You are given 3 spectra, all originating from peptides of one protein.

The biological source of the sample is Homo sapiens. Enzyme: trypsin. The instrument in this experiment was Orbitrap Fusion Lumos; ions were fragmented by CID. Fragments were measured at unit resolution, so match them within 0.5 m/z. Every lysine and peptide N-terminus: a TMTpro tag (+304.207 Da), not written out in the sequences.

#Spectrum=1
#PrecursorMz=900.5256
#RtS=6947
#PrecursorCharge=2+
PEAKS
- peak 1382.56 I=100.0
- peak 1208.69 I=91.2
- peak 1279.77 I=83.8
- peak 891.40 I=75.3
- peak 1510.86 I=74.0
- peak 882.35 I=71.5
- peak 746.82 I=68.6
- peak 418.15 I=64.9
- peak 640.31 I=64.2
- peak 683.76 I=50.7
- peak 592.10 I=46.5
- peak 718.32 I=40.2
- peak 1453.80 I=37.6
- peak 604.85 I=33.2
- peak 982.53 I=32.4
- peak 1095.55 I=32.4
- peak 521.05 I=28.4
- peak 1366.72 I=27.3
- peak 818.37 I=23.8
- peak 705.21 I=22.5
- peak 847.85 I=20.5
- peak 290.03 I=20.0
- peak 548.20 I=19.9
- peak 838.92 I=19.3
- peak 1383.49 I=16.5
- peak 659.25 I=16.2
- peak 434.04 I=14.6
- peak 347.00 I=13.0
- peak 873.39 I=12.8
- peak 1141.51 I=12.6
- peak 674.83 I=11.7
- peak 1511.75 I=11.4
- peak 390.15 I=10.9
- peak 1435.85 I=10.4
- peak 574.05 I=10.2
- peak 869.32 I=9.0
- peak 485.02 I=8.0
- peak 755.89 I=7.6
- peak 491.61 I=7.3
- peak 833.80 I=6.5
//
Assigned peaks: y3 at 290.03; y4 at 347.00; a1 at 390.15; b1 at 418.15; y5 at 434.04; y6 at 521.05; y7-18 at 574.05; y7 at 592.10; b4 at 659.25; y8 at 705.21; b13^2 at 755.89; y9 at 818.37; b6 at 869.32; p-18^2 at 891.40; b7 at 982.53; b8 at 1095.55; y12 at 1141.51; b9 at 1208.69; b10 at 1279.77; b11 at 1366.72; y15 at 1382.56; y15 13C at 1383.49; b12-18 at 1435.85; b12 at 1453.80; b13 at 1510.86; b13 13C at 1511.75
Sequences that fit:
- LPGSPLILIASSGPSS (confidence 0.99)

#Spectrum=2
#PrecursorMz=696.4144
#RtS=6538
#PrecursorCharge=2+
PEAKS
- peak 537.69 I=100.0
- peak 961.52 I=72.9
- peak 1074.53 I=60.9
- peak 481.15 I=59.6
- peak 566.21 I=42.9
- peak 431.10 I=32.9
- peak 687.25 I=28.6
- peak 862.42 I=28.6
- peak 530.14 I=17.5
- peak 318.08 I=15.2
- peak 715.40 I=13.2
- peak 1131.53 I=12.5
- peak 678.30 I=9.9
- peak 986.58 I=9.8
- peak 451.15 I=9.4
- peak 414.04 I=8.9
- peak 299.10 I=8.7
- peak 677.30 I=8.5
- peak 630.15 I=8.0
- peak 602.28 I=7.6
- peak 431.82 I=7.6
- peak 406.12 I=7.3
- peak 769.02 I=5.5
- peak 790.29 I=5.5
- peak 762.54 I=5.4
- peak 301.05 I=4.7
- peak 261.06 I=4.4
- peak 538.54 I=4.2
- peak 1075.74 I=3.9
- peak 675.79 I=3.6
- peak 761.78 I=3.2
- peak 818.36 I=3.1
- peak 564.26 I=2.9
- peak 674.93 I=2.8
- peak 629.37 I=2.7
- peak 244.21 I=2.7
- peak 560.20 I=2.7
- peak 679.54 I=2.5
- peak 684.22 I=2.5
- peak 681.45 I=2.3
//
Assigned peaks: y2 at 261.06; y3-17 at 301.05; y3 at 318.08; b1 at 406.12; y4-17 at 414.04; y4 at 431.10; y5 at 530.14; b3 at 602.28; y6 at 677.30; p-18^2 at 687.25; b4 at 715.40; y7 at 790.29; b5 at 862.42; b6 at 961.52; y9 at 986.58; b7 at 1074.53; b8 at 1131.53
Sequences that fit:
- TPVLFVIGQN (confidence 0.99)

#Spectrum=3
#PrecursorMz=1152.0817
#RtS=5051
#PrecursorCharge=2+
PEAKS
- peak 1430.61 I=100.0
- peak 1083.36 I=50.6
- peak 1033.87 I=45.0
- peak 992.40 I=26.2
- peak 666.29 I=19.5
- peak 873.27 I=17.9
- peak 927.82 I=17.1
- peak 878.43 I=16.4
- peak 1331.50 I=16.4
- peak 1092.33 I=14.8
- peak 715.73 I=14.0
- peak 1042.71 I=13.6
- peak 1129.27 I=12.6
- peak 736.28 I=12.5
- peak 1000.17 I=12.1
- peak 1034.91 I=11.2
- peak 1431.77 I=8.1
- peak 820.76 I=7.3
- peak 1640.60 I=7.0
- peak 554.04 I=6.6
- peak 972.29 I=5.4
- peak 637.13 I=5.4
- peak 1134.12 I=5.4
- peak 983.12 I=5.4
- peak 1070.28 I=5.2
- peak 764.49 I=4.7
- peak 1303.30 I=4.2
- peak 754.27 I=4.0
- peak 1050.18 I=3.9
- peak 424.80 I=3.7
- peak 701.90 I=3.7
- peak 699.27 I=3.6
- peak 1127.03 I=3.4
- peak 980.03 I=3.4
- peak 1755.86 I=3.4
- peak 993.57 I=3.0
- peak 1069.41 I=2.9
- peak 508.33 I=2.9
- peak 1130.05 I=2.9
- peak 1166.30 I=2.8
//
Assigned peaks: b9^2 at 666.29; b3 at 699.27; b10^2 at 715.73; b12^2 at 820.76; y8 at 873.27; b13^2 at 878.43; b14^2 at 927.82; b6-17 at 983.12; b15^2 at 992.40; b6 at 1000.17; b16-18^2 at 1033.87; b16^2 at 1042.71; y10-18 at 1069.41; b17-18^2 at 1083.36; b17^2 at 1092.33; b7 at 1129.27; b9 at 1331.50; b10 at 1430.61; b10 13C at 1431.77; b12 at 1640.60; b13 at 1755.86
Sequences that fit:
- QHESTIESDVPIDVETVT (confidence 0.99)

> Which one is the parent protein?
KAT8 regulatory NSL complex subunit 3 (KANSL3, Q9P2N6).

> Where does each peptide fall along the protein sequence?
QHESTIESDVPIDVETVT (67-84), LPGSPLILIASSGPSS (268-283), TPVLFVIGQN (398-407).

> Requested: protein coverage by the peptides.
covered=44; length=904 residues; coverage=5%